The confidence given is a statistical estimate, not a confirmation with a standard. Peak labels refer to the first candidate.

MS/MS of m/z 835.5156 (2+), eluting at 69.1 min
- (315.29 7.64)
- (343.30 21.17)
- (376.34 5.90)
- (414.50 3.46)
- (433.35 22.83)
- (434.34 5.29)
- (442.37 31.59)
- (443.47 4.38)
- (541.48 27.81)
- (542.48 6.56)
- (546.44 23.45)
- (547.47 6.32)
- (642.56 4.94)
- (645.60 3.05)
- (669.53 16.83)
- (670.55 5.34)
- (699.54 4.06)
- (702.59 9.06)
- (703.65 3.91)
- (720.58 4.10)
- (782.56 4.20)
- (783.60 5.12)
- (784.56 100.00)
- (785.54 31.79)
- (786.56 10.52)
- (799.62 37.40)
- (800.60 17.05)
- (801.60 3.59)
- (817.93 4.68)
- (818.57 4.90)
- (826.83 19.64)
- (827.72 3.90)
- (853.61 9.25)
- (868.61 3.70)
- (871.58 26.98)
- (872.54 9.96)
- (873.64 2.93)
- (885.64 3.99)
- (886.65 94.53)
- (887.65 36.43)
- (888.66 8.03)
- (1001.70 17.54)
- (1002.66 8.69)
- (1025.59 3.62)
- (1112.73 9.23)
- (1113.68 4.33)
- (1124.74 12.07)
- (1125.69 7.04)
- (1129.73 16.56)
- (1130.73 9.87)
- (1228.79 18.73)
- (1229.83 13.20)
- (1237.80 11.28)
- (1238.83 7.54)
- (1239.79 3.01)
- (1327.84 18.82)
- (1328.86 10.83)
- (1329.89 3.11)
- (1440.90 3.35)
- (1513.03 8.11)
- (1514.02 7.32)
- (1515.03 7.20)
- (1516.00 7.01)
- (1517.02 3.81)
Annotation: 376.34 y1, 433.35 y2, 546.44 y3, 645.60 y4, 702.59 y5, 799.62 y6, 886.65 y7, 1001.70 y8, 1129.73 y9, 1228.79 y10, 1327.84 y11, 343.30 b1, 442.37 b2, 541.48 b3, 669.53 b4, 784.56 b5, 871.58 b6, 1025.59 b8, 1124.74 b9, 1237.80 b10, 782.56 y6-NH3, 868.61 y7-H2O, 1112.73 y9-NH3, 853.61 b6-H2O, 315.29 a1, 414.50 a2, 826.83 parent-H2O++, 434.34 y2 M+1, 443.47 b2 M+1, 542.48 b3 M+1, 547.47 y3 M+1, 670.55 b4 M+1, 703.65 y5 M+1, 785.54 b5 M+1, 800.60 y6 M+1, 872.54 b6 M+1, 887.65 y7 M+1, 1002.66 y8 M+1, 1113.68 y9-NH3 M+1, 1125.69 b9 M+1, 1130.73 y9 M+1, 1229.83 y10 M+1, 1238.83 b10 M+1, 1328.86 y11 M+1
Proposed sequence: [+229.1629]-IVVQDSPGVIGK[+229.1629]
Certainty: 99%
PTMs: a TMT 6/10/11-plex tag on the N-terminus and a TMT 6/10/11-plex tag on K12
Elemental formula: C70[13C]8H134N16[15N]2O21
Monoisotopic mass: 1669.0180 Da
Explained intensity: 88%
Neutral mass: 1669.017 Da

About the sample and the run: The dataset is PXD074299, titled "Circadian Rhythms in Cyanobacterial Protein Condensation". The sample derives from Synechococcus elongatus PCC 7942 = FACHB-805. Sample details: strain: PCC 7942; time: dusk; extract: insoluble pellet fraction. Digestion protease: trypsin. Tandem mass spectra were obtained on Orbitrap Fusion Lumos by means of CID fragmentation. MS2 resolution: low (0.5 m/z tolerance).